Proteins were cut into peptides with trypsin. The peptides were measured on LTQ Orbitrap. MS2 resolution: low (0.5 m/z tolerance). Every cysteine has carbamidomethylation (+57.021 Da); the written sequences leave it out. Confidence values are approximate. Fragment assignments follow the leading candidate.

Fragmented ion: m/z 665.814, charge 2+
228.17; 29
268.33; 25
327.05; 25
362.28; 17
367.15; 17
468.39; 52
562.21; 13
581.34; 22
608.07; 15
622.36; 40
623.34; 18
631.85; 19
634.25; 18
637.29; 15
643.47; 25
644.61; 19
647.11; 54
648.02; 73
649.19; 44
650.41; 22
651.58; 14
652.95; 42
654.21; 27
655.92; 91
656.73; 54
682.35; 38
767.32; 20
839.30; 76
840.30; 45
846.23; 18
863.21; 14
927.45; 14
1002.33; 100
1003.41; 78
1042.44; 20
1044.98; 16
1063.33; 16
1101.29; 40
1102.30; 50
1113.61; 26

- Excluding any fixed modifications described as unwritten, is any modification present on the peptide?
  Yep: a heavy SILAC label on R12.

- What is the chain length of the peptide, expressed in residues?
  Residue count: 12.

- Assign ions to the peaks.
  268.33 (y2), 367.15 (y3), 468.39 (y4), 581.34 (y5), 682.35 (y6), 927.45 (y8), 1042.44 (y9), 1113.61 (y10), 637.29 (y11^2), 863.21 (b8), 1063.33 (b10), 846.23 (b8-NH3)

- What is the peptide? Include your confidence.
  GCADNMTLTVSR[Label:13C(6)] [99%]